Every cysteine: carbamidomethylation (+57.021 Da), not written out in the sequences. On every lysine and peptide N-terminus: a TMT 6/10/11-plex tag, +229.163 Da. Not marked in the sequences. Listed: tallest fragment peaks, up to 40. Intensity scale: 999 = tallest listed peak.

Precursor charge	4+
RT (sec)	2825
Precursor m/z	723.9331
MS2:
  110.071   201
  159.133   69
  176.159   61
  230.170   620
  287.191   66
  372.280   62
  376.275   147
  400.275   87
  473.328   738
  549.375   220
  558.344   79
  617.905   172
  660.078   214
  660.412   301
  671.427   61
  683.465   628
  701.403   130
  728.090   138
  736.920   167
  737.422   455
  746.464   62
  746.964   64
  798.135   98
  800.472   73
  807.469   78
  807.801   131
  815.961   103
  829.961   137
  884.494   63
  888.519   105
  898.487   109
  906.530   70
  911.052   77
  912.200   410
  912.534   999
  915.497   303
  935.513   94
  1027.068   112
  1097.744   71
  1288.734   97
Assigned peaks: y1 376.28 | y2 473.33 | y4 683.47 | y6 1097.74 | y6 2+ 549.38 | y7 2+ 617.91 | y9 2+ 746.46 | y11 3+ 660.08 | y15 3+ 798.14 | b1 287.19 | b2 400.28 | b4 558.34 | b5 671.43 | b6 800.47 | b7 915.50 | b9 2+ 701.40 | b10 2+ 736.92 | b11 2+ 829.96 | b12 2+ 898.49 | b14 3+ 737.42 | b16 3+ 807.47 | a2 372.28 | immonium H 110.07 | tag ion 230.17 | y11 3+ isotope 660.41 | y9 2+ isotope 746.96 | b16 3+ isotope 807.80
Top candidate: GITGIEDKEAWHGKPLPK (almost certain, 99%)
Modified residues: only the fixed ones | Chemical formula: C122[13C]16H222N28[15N]4O34 | Theoretical neutral mass: 2891.7044 Da | Precursor mass error: -0.4 ppm | Share of listed intensity explained: 70% | Bonds covered: 14 of 17 | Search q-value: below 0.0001 | Organism: Mus musculus | Order taken from the database: K8-E9, G13-K14, P15-L16

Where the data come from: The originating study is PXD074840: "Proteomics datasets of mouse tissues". The analysed material came from Mus musculus. The enzyme used for digestion was trypsin. Peptides were fragmented with HCD and the spectra were recorded on Orbitrap Exploris 240.